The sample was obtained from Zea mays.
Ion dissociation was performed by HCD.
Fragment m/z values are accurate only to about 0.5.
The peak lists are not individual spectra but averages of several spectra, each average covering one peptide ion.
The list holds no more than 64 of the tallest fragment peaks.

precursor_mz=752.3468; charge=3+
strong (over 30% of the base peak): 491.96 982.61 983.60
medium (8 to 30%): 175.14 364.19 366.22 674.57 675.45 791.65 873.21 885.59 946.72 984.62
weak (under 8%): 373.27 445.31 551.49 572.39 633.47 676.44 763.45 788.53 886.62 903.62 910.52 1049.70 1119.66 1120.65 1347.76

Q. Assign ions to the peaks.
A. 982.61 y9, 983.60 y9 iso1, 491.96 y9(2+), 873.21 y15(2+), 885.59 y8, 674.57 y12(2+), 791.65 y14(2+), 946.72 y16(2+), 364.19 b3, 675.45 y6, 175.14 y1, 1119.66 y10, 886.62 y8 iso1, 445.31 y4, 551.49 y10-18(2+), 1347.76 y12, 788.53 y7, 1120.65 y10 iso1

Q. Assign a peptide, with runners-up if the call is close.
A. SEM(ox)FYFSPMHPPLTEAAQR (prob. 0.99)